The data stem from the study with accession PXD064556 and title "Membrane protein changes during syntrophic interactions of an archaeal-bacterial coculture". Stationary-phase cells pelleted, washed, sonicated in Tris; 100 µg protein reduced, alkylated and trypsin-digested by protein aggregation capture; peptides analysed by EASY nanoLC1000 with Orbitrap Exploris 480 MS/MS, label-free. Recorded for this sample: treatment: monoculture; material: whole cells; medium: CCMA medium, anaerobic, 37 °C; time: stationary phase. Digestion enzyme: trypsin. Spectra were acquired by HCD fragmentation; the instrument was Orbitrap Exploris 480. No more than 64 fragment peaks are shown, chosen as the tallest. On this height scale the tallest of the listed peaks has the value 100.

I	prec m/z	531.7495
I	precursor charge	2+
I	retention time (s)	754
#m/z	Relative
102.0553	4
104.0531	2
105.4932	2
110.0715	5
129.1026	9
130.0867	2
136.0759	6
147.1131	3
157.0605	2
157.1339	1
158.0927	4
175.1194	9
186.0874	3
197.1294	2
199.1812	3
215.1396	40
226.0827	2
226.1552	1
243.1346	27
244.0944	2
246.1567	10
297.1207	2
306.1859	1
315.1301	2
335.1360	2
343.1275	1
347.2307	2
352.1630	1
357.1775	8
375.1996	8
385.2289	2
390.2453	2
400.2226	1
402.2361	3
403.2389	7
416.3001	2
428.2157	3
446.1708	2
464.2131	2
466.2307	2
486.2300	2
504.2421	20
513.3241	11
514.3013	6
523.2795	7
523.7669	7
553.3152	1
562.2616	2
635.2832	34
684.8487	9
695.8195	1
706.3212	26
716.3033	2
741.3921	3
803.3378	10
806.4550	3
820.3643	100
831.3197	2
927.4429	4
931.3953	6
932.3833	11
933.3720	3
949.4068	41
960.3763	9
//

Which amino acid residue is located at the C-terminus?
Arginine, symbol R.

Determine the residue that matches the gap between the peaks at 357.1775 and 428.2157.
A difference of 71.0382 is observed; it matches alanine (A), residue mass 71.0371.

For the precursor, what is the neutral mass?
A neutral mass of 1061.484 Da follows from (m/z − 1.00728) × 2.

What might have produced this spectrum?
IENAMEEAR
How sure: 99%

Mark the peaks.
y7+ at 820.3643, y8+ at 949.4068, a2+ at 215.1396, y5+ at 635.2832, b2+ at 243.1346, y6+ at 706.3212, y4+ at 504.2421, y8-NH3+ at 932.3833, y7-NH3+ at 803.3378, y2+ at 246.1567, y1+ at 175.1194, b3+ at 357.1775, y3+ at 375.1996, y8-H2O+ at 931.3953, y1-NH3+ at 158.0927, immonium E at 102.0553, int(NA) at 186.0874, b4+ at 428.2157, int(ENA-H2O) at 297.1207, int(EN) at 244.0944, immonium M at 104.0531, y4-H2O+ at 486.2300, int(EN-H2O) at 226.0827, int(ENA) at 315.1301, int(ENAM) at 446.1708, a4+ at 400.2226

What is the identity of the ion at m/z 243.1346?
Ion: b2+. m/z: 243.1346. Corresponds to the first 2 residues (IE), charge 1+.

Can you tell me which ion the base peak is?
m/z 820.3643 represents y7+, namely the last 7 residues (NAMEEAR), charge 1+.

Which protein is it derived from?
Ribosome maturation protein SDO1 (MMP0250, Q6M0M0, Methanococcus maripaludis), residues 125 to 133.